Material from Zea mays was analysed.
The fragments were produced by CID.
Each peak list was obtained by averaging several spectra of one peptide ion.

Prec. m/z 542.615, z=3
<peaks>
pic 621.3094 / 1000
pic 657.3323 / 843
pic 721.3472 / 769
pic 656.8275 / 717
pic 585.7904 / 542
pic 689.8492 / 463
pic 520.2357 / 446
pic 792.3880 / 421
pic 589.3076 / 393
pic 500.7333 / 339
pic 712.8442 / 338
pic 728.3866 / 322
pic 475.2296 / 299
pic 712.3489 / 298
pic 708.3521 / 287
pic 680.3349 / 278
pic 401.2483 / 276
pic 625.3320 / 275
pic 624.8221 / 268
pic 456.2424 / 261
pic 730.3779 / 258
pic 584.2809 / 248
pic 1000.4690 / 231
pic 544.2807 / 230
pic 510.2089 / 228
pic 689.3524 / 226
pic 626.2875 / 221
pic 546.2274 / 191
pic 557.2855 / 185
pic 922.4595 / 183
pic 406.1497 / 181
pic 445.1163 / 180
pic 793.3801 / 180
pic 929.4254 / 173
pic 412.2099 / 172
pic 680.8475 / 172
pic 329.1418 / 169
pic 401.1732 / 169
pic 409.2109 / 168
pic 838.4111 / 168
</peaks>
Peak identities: 520.2357 (y4); 792.3880 (y7 +GSK); 929.4254 (y8 +H); 1000.4690 (y9 +A); 500.7333 (y9++); 557.2855 (y10++ +I); 585.7904 (y11++ +G); 621.3094 (y12++ +A); 656.8275 (y13++ +A); 721.3472 (y14++ +E); 456.2424 (b5); 406.1497 (y3-NH3); 728.3866 (y7-CH4SO); 589.3076 (y12-CH4SO++); 624.8221 (y13-CH4SO++); 689.3524 (y14-CH4SO++); 712.3489 (y14-H2O++); 712.8442 (y14-NH3++); 329.1418 (int(EAAG)); 625.3320 (y13-CH4SO++ iso1); 657.3323 (y13++ iso1); 793.3801 (y7 iso1)
Potential peptides: {"ALEAAGIAHGSKPM[+15.9949]EK": 0.99}
PTMs: oxidation on M14
Calculated monoisotopic mass: 1624.8243 Da
Share of listed intensity explained: 67%
Cleavages seen: 9 of 15
Order not fixed by the main ion series: A1-L2, G10-K12, P13-K16